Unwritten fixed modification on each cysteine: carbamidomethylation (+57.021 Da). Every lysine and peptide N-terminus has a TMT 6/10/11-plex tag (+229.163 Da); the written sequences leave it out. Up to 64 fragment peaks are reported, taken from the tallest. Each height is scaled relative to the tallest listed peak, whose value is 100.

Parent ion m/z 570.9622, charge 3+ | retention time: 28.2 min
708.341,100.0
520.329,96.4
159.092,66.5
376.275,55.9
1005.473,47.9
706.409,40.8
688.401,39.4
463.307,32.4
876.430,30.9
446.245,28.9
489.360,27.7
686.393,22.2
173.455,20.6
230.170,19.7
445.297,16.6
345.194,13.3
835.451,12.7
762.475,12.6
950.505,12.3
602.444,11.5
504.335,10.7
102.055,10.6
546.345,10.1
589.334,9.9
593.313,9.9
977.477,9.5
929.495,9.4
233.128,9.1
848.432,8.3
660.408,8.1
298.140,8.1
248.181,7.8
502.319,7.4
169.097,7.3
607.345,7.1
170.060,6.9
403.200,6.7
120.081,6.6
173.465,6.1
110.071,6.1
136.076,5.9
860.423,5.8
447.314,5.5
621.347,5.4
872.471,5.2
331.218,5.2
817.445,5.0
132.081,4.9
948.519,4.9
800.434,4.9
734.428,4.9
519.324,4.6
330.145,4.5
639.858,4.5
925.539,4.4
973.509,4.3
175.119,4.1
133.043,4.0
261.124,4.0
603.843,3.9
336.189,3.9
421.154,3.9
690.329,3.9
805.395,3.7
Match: TN[Deamidated]FDPAEWGSK
Confidence: confident, 99%
Modified residues: deamidation on N2 | Molecular formula: C72[13C]8H117N15[15N]2O24 | Monoisotopic mass: 1709.8666 Da | Share of listed intensity explained: 70% | Bonds covered: 10 of 10 | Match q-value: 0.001 | Organism: Homo sapiens
Fragment annotation: 102.055: imm E, 120.081: imm F, 159.092: imm W, 169.097: int(PA), 230.170: whole tag, 298.140: int(PAE), 331.218: b1, 345.194: y4-NH3++, 376.275: y1, 445.297: y2-H2O, 446.245: b2, 463.307: y2, 502.319: y3-H2O, 520.329: y3, 593.313: b3, 688.401: y4-H2O, 690.329: b4-H2O, 706.409: y4, 708.341: b4, 805.395: b5, 817.445: y5-H2O, 835.451: y5, 848.432: a6, 876.430: b6, 977.477: a7, 1005.473: b7

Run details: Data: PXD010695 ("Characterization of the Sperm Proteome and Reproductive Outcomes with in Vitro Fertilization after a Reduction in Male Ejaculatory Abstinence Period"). Taxon: Homo sapiens. The protease used was trypsin. Note that the data were acquired on Orbitrap Fusion with HCD fragmentation.